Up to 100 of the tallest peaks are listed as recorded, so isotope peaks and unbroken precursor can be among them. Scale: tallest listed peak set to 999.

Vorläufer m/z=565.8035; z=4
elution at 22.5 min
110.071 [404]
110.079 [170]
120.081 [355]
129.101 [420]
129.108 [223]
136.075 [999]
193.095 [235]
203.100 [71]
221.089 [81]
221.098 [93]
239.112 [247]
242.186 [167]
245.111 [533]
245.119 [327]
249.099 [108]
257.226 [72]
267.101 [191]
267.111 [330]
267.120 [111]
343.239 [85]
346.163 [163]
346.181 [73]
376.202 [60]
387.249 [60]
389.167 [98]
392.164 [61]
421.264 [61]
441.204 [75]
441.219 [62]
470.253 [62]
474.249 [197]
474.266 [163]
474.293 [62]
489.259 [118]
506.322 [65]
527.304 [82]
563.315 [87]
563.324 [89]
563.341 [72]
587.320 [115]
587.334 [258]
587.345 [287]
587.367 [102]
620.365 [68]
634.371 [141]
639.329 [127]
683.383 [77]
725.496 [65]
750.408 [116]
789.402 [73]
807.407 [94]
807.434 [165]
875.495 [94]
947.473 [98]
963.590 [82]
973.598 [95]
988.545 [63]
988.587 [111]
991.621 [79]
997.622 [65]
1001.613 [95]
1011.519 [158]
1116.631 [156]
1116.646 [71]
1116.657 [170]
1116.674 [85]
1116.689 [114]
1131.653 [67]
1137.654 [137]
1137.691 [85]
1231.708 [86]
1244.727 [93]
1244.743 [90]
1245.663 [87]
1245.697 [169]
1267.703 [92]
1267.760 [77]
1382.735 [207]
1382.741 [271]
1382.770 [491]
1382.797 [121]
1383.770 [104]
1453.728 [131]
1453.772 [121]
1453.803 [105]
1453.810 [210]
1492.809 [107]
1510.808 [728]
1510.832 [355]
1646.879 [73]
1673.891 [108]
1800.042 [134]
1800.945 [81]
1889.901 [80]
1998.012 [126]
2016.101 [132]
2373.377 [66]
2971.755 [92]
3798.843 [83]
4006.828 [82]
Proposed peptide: HEKLLRTLFEDAGYLKTPE (prob. 99%)
Mods: none | Molecular formula: C103H162N26O31 | Mass error: -2.2 ppm | Intensity explained: 45% | Bond coverage: 11 of 18 | Protein match: N-acetylglucosamine-1-phosphotransferase subunit gamma (GNPTG, Q9UJJ9) | Species: Homo sapiens | Neutral mass: 2259.185 Da | Stretches of unproven order: H1-E2, K3-T7, F9-E10, P18-E19
Assignments: Imm-Y 136.075 | b13+ 1510.808 | y2+ 245.111 | Imm-H 110.071 | Imm-F 120.081 | b2+ 267.111 | y5+ 587.345 | b11+ 1382.741 | a2+ 239.112 | internal GY-CO 193.095 | y12+ 1382.735 | y4+ 474.249 | internal KL 242.186 | y7+ 807.434 | y3+ 346.163 | b10++ 634.371 | b17+ 2016.101 | b17-H2O+ 1998.012 | b12+ 1453.772 | y6+ 750.408 | b14+ 1673.891 | b2-H2O+ 249.099 | b13-H2O+ 1492.809 | b8-H2O+ 973.598 | b10+ 1267.703 | internal LKT 343.239 | internal GY 221.089 | b8+ 991.621 | b11-NH3++ 683.383 | y7-H2O+ 789.402 | y17-H2O++ 988.545

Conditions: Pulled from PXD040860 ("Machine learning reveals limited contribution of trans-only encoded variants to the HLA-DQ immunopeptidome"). Organism of origin: Homo sapiens. Experimental condition: run type: fraction series; strain: IHW09004; material: HLA-homozygous B lymphoblastoid cells; medium: RPMI with 15% fetal bovine serum and sodium pyruvate; extract: HLA-DQ-bound peptides (SPVL3 antibody affinity eluate); fraction: RP-HPLC fraction 24. Measurement was carried out with no protease digestion. Source instrument: TripleTOF 5600.